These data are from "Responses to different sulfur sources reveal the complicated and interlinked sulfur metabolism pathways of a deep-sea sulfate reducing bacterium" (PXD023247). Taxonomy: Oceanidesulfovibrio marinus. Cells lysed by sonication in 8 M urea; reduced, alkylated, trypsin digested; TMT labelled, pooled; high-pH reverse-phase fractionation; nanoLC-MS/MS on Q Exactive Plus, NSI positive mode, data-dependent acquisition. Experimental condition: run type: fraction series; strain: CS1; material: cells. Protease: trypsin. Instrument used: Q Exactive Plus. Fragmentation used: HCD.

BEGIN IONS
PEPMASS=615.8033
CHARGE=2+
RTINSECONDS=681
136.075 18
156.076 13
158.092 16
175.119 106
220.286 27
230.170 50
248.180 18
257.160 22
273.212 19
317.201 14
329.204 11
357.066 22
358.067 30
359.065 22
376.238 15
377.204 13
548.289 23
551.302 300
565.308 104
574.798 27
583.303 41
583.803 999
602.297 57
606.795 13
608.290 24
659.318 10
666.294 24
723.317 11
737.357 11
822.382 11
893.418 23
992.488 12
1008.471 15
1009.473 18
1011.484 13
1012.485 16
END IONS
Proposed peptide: [TMT6plex]-SSM[Oxidation]DGYAVR [very high, 99%]
Modified residues: a TMT 6/10/11-plex tag on the N-terminus and oxidation on M3; Formula: C48[13C]4H84N13[15N]O18S; Intensity explained: 69%; Backbone bonds with an ion: 4 of 8; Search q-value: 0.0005; Observed mass: 1229.592 Da; Order taken from the database: S2-D4, Y6-V8
Peak annotations: {"175.119": "y1", "565.308": "y5", "317.201": "b1", "666.294": "b4", "723.317": "b5", "158.092": "y1-NH3", "257.160": "y2-NH3", "602.297": "b4-CH4SO", "659.318": "b5-CH4SO", "822.382": "b6-CH4SO", "893.418": "b7-CH4SO", "992.488": "b8-CH4SO", "376.238": "a2", "583.803": "prec-CH4SO 2+", "606.795": "prec-H2O 2+", "136.075": "imm(Y)", "230.170": "whole tag"}